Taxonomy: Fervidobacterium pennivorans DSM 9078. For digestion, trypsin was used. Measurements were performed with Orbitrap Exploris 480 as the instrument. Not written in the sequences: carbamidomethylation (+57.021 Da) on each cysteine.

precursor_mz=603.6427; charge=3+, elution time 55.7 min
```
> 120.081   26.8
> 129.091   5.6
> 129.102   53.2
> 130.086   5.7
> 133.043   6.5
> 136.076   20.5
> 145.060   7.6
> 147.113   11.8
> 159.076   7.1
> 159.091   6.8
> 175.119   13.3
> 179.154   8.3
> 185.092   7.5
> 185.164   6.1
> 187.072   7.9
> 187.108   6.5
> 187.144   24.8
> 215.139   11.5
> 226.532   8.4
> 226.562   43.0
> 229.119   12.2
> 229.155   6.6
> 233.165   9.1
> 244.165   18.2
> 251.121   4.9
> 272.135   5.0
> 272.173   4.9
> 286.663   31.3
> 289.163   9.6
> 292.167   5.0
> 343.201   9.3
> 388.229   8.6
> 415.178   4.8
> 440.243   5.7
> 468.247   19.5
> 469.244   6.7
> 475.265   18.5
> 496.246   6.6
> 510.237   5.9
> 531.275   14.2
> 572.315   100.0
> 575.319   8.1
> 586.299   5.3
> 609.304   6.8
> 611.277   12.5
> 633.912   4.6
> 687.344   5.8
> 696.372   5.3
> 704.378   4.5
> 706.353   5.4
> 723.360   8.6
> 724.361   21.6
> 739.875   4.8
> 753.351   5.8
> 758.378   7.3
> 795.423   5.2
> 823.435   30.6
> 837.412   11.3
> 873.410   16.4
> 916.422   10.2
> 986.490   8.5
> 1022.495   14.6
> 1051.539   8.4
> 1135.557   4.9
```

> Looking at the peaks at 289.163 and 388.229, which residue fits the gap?
Gap: 99.066 | Match: valine (V) | Residue mass: 99.068

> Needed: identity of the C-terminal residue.
Arginine, R.

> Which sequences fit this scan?
TLSGHDLVIDADPSVGGR, high, 99%

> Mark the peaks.
internal SG at 145.060; internal DA-CO at 159.076; y(1)+ at 175.119; internal PS at 185.092; internal DA at 187.072; internal SV at 187.108; a(2)+ at 187.144; b(2)+ at 215.139; internal DL at 229.119; y(3)-NH3+ at 272.135; y(6)++ at 286.663; y(3)+ at 289.163; y(4)+ at 388.229; y(5)+ at 475.265; b(5)+ at 496.246; y(6)+ at 572.315; b(6)+ at 611.277; y(7)+ at 687.344; a(7)+ at 696.372; b(7)-H2O+ at 706.353; b(7)+ at 724.361; y(8)+ at 758.378; b(8)+ at 823.435; y(9)+ at 873.410; y(10)+ at 986.490; b(10)+ at 1051.539

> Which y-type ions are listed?
y1, y3, y4, y5, y6, y7, y8, y9 and y10.

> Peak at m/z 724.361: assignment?
Ion: b(7)+. m/z: 724.361. Corresponds to the first 7 residues (TLSGHDL), charge 1+.